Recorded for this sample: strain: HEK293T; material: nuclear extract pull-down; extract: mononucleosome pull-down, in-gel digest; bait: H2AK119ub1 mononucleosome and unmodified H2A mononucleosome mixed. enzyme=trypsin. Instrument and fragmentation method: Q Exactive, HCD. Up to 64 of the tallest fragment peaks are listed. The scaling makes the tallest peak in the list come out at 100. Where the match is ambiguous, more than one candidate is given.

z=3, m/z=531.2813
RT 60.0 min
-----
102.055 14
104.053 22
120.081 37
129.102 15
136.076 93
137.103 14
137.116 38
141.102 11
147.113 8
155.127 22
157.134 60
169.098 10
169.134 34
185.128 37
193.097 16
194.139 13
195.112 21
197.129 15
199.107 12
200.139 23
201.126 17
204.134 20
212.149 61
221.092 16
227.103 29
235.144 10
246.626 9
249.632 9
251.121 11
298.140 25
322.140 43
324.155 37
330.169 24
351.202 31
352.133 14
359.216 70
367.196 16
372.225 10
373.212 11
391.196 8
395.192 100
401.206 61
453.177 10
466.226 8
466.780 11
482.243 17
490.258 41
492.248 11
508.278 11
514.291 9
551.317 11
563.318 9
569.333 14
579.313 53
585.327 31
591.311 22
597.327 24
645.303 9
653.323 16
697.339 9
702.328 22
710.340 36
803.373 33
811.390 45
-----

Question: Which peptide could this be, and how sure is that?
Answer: IAPPEAPITGYMFGK
P(correct): 0.90
Runners-up: none in contention

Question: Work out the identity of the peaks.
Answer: 395.192 = int APPE; 136.076 = immonium Y; 157.134 = a2; 579.313 = b6; 322.140 = int TGY; 324.155 = int PPE; 185.128 = b2; 120.081 = immonium F; 803.373 = y7; 351.202 = y3; 298.140 = int PEA; 104.053 = immonium M; 702.328 = y6; 204.134 = y2; 482.243 = y4; 129.102 = y1-18; 352.133 = int GYM; 102.055 = immonium E; 508.278 = b5; 492.248 = int PPEAP; 551.317 = a6; 453.177 = int TGYM; 645.303 = y5; 147.113 = y1

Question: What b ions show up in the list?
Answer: b2, b5 and b6.